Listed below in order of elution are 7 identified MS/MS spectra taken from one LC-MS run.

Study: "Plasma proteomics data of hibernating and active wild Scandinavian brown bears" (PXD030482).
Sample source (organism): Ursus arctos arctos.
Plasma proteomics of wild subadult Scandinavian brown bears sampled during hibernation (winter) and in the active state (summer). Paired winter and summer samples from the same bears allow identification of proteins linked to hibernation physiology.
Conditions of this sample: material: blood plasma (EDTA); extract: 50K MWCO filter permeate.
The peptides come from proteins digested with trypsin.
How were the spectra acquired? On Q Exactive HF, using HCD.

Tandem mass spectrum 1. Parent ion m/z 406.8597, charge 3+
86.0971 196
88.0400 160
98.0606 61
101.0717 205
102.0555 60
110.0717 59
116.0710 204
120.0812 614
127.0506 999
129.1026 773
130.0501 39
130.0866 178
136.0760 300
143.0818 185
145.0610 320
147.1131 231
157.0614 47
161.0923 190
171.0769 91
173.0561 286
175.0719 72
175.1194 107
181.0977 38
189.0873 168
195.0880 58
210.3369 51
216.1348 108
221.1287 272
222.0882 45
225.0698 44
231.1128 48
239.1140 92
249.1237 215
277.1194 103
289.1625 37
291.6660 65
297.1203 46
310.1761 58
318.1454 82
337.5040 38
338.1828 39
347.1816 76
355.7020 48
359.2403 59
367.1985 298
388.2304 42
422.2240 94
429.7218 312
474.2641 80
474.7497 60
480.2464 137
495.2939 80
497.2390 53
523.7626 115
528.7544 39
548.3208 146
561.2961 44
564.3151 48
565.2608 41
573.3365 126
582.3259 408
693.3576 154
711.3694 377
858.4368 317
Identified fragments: D immonium (88.0400), E immonium (102.0555), F immonium (120.0812), y1-H2O+ (129.1026), y1-NH3+ (130.0866), Y immonium (136.0760), a2+ (145.0610), y1+ (147.1131), internal ST-CO (161.0923), internal ST-H2O (171.0769), b2+ (173.0561), internal ST (189.0873), internal SK (216.1348), internal TF-CO (221.1287), internal TF-H2O (231.1128), internal TF (249.1237), internal FE (277.1194), y5++ (291.6660), y2+ (310.1761), y6-H2O++ (347.1816), y3+ (367.1985), y7++ (429.7218), y8++ (480.2464), y4+ (495.2939), y9++ (523.7626), y5-H2O+ (564.3151), y5+ (582.3259), y6-H2O+ (693.3576), y6+ (711.3694), y7+ (858.4368)
Best match: GDSTFESKGYK (confidence 0.99)
Mass error: +0.7 ppm
Matched intensity: 65%

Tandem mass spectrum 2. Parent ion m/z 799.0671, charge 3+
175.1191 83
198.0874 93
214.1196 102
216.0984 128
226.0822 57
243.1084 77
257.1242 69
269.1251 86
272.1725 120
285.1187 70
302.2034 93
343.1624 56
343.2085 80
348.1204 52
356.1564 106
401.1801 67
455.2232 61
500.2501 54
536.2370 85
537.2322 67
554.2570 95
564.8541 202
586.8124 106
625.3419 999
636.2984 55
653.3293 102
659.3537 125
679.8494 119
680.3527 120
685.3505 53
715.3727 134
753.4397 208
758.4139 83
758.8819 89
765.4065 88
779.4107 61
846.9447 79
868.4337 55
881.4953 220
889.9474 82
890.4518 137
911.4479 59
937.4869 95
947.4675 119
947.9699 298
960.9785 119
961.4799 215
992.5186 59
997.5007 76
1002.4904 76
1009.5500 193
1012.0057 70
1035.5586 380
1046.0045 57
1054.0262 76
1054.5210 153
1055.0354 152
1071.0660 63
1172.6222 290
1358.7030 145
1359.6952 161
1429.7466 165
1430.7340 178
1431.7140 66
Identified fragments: y1+ (175.1191), internal GQA (257.1242), b3-H2O+ (269.1251), y2+ (272.1725), y3+ (343.2085), b4-H2O+ (356.1564), b5-H2O+ (455.2232), y10++ (586.8124), y6+ (625.3419), y11++ (679.8494), y11++ 13C (680.3527), y7+ (753.4397), y8+ (881.4953), y9-NH3+ (992.5186), y17-H2O++ (1002.4904), y9+ (1009.5500), y18-H2O++ (1046.0045), y18++ (1055.0354), y10+ (1172.6222), y11+ (1358.7030), y11+ 13C (1359.6952)
Best match: ASQSVSSYLNWYQQKPGQAPR (confidence 0.99)
Mass error: +3.3 ppm
Matched intensity: 43%

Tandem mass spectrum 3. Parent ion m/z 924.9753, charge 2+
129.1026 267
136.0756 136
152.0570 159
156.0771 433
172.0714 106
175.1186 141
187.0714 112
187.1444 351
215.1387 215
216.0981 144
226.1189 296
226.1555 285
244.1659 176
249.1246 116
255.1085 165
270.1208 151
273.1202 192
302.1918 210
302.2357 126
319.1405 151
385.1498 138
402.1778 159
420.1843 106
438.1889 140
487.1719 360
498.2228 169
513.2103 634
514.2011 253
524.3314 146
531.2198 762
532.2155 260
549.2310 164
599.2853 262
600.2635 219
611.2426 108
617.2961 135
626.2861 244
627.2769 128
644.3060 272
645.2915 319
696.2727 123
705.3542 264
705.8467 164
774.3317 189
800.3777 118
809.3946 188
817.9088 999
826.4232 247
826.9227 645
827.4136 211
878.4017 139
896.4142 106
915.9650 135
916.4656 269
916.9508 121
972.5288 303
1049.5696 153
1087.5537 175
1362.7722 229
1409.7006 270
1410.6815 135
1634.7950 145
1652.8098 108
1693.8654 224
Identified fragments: y1+ (156.0771), a2+ (187.1444), b2+ (215.1387), y2+ (270.1208), y4+ (487.1719), y5+ (600.2635), y12++ (705.3542), y7+ (800.3777), y14-NH3++ (809.3946), y14++ (817.9088), p-H2O++ (915.9650), p-NH3++ (916.4656), b9+ (1049.5696), b12+ (1362.7722), y12+ (1409.7006), y14+ (1634.7950), b15+ (1693.8654)
Best match: TLPQPQRVESLLGC[Carbamidomethyl]NH (confidence 0.90)
Mass error: +2.6 ppm
Matched intensity: 32%

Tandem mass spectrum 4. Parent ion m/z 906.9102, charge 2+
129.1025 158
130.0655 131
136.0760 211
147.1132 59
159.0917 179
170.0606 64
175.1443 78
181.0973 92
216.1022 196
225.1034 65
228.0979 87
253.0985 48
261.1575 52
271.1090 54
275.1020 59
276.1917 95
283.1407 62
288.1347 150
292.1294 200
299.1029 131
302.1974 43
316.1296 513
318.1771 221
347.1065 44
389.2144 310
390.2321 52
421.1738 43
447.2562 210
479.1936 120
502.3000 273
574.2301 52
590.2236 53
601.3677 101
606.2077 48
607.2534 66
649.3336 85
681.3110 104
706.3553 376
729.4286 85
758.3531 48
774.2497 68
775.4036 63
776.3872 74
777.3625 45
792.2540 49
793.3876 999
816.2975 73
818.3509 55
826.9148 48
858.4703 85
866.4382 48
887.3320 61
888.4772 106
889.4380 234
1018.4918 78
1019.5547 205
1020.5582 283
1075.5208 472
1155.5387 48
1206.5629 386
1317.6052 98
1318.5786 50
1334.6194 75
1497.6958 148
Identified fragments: y1-H2O+ (129.1025), Y immonium (136.0760), y1+ (147.1132), W immonium (159.0917), y2+ (261.1575), a2+ (288.1347), internal YQ (292.1294), b2+ (316.1296), y3+ (318.1771), y4+ (389.2144), internal EYQ (421.1738), b3+ (479.1936), y5+ (502.3000), b4-NH3+ (590.2236), y6+ (601.3677), b4+ (607.2534), y7+ (729.4286), y8+ (858.4703), y9+ (1018.4918), y10+ (1075.5208), y11+ (1206.5629), y12-NH3+ (1317.6052), y12+ (1334.6194), y13+ (1497.6958)
Best match: WEYQMGC[Carbamidomethyl]EQVLAGNK (confidence 0.99)
Mass error: +4.8 ppm
Matched intensity: 47%

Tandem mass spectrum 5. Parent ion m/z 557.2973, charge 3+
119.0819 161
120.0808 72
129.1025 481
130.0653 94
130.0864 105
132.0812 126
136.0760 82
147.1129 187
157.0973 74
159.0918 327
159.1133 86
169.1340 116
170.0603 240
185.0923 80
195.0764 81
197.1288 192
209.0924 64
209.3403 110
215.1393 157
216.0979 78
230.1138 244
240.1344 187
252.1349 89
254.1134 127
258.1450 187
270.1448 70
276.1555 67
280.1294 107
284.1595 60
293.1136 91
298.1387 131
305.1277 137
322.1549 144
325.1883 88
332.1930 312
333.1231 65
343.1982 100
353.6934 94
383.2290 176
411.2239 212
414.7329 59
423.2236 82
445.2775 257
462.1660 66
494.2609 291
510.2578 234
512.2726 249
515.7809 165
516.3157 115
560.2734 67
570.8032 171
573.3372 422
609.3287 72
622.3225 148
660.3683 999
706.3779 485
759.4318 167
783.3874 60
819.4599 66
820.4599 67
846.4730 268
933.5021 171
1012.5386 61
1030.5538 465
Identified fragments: y1-H2O+ (129.1025), y1-NH3+ (130.0864), y1+ (147.1129), internal PS-CO (157.0973), internal PS (185.0923), internal LT-H2O (197.1288), internal LT (215.1393), internal SGA (216.0979), internal TQ (230.1138), y2-NH3+ (258.1450), a3+ (270.1448), b3-H2O+ (280.1294), b3+ (298.1387), internal LTQ-H2O (325.1883), y3+ (332.1930), internal LTQ (343.1982), a4+ (383.2290), b4+ (411.2239), y9-H2O++ (414.7329), y4+ (445.2775), b5-H2O+ (494.2609), b5+ (512.2726), y11++ (515.7809), y5+ (516.3157), y12-H2O++ (570.8032), y6+ (573.3372), b6-H2O+ (622.3225), y7+ (660.3683), y8+ (759.4318), y9+ (846.4730), y10+ (933.5021), y11-H2O+ (1012.5386), y11+ (1030.5538)
Best match: [Gln->pyro-Glu]-QSVLTQPSSVSGALGQK (confidence 0.99)
Mass error: +1.1 ppm
Matched intensity: 65%

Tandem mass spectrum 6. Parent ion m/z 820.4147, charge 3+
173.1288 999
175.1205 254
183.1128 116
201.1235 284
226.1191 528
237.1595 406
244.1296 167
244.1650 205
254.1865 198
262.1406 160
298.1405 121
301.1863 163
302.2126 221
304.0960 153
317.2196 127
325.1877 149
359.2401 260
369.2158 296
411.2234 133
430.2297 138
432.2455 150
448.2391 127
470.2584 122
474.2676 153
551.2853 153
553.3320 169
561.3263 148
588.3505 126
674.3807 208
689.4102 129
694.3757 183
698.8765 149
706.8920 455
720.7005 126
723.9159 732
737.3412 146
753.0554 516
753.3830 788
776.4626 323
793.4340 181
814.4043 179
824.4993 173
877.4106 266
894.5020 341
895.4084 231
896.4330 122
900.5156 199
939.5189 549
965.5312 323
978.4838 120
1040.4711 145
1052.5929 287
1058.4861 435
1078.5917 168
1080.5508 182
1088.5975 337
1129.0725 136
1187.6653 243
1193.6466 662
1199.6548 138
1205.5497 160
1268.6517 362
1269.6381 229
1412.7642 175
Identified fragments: y2-H2O+ (244.1296), y2+ (262.1406), y4-H2O+ (430.2297), y4+ (448.2391), y8++ (470.2584), internal PPQLD (551.2853), y5+ (561.3263), y6+ (689.4102), y19+++ (720.7005), y20+++ (753.0554), b7+ (753.3830), y7+ (776.4626), p-H2O+++ (814.4043), y8+ (939.5189), y9+ (1052.5929), y19++ (1080.5508), y20++ (1129.0725), y10+ (1199.6548)
Best match: TTPPQLDADGTYFLYSKLSVDK (confidence 0.99)
Mass error: -1.8 ppm
Matched intensity: 27%

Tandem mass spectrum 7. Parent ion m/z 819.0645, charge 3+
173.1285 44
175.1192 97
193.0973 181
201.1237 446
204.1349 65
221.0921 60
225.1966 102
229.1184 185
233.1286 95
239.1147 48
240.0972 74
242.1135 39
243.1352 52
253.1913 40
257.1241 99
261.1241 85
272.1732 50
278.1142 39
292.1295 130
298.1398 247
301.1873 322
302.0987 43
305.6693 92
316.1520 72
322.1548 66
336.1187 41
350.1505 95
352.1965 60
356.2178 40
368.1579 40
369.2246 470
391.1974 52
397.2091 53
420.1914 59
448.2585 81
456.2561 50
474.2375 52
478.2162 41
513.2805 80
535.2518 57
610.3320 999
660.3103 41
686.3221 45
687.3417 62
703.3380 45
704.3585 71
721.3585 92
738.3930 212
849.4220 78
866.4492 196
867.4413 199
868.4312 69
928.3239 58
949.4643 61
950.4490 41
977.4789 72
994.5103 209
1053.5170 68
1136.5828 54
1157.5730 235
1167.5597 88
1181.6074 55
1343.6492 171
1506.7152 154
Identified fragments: y1+ (175.1192), a2+ (201.1237), b2+ (229.1184), internal PGS (242.1135), internal QQ (257.1241), y2+ (272.1732), internal YN (278.1142), internal YQ (292.1295), b3-H2O+ (298.1398), y6++ (305.6693), b3+ (316.1520), internal YW-CO (322.1548), internal YW (350.1505), y3-NH3+ (352.1965), y3+ (369.2246), internal YNI (391.1974), b4-H2O+ (397.2091), internal YQQ (420.1914), y4+ (456.2561), y5+ (513.2805), y6+ (610.3320), y7-NH3+ (721.3585), y7+ (738.3930), y8-NH3+ (849.4220), y8+ (866.4492), b9+ (949.4643), y9-NH3+ (977.4789), y9+ (994.5103), y10+ (1157.5730), y11+ (1343.6492), y12+ (1506.7152)
Best match: DISVGSYNIYWYQQQPGSPPR (confidence 0.99)
Mass error: +4.6 ppm
Matched intensity: 67%